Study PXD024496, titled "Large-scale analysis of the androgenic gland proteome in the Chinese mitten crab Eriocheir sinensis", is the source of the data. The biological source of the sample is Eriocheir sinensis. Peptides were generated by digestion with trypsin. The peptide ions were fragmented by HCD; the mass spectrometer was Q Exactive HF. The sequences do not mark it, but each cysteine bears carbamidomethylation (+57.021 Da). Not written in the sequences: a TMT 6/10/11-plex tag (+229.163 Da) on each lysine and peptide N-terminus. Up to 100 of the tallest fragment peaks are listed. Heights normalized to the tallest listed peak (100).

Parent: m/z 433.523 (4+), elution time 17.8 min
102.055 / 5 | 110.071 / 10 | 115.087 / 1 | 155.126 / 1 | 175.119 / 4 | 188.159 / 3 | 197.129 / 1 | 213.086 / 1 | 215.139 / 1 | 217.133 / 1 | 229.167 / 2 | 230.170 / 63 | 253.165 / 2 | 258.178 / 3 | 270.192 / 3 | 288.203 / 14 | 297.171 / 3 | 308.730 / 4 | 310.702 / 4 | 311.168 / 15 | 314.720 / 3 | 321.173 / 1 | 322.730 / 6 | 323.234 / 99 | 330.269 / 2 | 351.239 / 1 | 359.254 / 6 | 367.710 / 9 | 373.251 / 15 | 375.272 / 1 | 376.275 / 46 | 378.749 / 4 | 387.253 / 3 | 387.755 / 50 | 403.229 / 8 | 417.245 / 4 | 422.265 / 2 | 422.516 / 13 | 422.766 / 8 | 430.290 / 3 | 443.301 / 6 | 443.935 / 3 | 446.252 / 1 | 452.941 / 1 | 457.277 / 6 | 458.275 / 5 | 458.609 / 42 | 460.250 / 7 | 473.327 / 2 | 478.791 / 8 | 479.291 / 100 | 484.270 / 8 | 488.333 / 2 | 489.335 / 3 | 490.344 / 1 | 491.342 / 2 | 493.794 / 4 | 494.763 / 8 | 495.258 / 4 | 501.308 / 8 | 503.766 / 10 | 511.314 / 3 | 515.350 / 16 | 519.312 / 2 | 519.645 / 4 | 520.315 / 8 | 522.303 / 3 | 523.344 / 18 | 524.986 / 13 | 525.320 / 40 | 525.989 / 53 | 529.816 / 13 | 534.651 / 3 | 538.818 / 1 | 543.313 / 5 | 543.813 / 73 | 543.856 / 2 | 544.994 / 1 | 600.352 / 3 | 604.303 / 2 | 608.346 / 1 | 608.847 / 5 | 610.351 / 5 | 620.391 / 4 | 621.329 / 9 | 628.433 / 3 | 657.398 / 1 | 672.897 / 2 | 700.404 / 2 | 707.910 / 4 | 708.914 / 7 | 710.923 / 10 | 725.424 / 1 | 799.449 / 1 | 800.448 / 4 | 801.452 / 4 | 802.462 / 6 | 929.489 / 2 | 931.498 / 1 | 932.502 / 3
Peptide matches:
* GKTPDEIRK [confident]
Modifications: only the fixed ones | Elemental formula: C68[13C]12H138N17[15N]3O21 | Calculated mass: 1730.0659 Da | Share of listed intensity explained: 50% | Bond coverage: 6 of 8 | Source protein: S-phase kinase-associated protein 1 (I6LKV1) | Position in protein: 128-136 | Order taken from the database: G1-K2, P4-D5
Interpreted peaks: 102.06 is imm E, 213.09 is PD internal, 230.17 is cleaved tag, 258.18 is y2-NH3^2, 270.19 is IR internal, 314.72 is y3-NH3^2, 322.73 is b2^2, 323.23 is y3^2, 373.25 is b3^2, 376.28 is y1, 378.75 is y4-H2O^2, 387.76 is y4^2, 479.29 is b5^2, 493.79 is y6^2, 515.35 is y2-NH3, 543.81 is b6^2, 600.35 is b7^2, 628.43 is y3-NH3